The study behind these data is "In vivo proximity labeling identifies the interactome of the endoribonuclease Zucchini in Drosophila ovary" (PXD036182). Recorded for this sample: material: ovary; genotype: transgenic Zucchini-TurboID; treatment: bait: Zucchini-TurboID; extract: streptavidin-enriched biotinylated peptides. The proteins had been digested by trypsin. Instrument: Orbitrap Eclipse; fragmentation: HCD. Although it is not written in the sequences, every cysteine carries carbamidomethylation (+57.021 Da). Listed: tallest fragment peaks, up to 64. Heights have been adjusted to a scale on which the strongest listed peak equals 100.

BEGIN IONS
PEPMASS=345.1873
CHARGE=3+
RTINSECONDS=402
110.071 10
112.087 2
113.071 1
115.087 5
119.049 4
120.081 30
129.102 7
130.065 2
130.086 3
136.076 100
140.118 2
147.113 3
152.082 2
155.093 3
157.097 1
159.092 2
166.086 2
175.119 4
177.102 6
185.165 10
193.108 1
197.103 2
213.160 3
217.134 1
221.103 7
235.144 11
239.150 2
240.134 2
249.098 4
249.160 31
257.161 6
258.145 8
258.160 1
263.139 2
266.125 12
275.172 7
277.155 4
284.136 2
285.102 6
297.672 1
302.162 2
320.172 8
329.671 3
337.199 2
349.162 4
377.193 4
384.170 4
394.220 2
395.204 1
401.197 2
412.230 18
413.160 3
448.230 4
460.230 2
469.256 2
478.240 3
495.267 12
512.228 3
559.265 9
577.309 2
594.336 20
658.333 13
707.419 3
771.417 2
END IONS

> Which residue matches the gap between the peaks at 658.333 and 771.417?
They sit 113.084 apart, and that matches leucine or isoleucine (L/I) (residue mass 113.084).

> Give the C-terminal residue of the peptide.
The residue is lysine (K).

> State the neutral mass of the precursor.
Take the m/z, subtract 1.00728, multiply what remains by 3, and you get 1032.540 Da.

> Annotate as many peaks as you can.
y1 = 147.11 | y2 = 275.17 | y3 = 412.23 | y4 = 559.27 | y5 = 658.33 | y5(2+) = 329.67 | y6 = 771.42 | b2 = 263.14 | y1-H2O = 129.10 | y1-NH3 = 130.09 | y2-H2O = 257.16 | y2-NH3 = 258.15 | y3-H2O = 394.22 | y3-NH3 = 395.20 | y4-CH4SO = 495.27 | y5-CH4SO = 594.34 | y5-CH4SO(2+) = 297.67 | y6-CH4SO = 707.42 | a2 = 235.14 | int IV-CO = 185.17 | int IV = 213.16 | int YI-CO = 249.16 | int HQ = 266.13 | int YI = 277.16 | int M[+15.9949]H = 285.10 | int VM[+15.9949]H = 384.17 | int M[+15.9949]HQ = 413.16 | int VM[+15.9949]HQ = 512.23 | imm. H = 110.07 | imm. Y = 136.08

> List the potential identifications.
{"VYIVM[+15.9949]HQK": "99%"}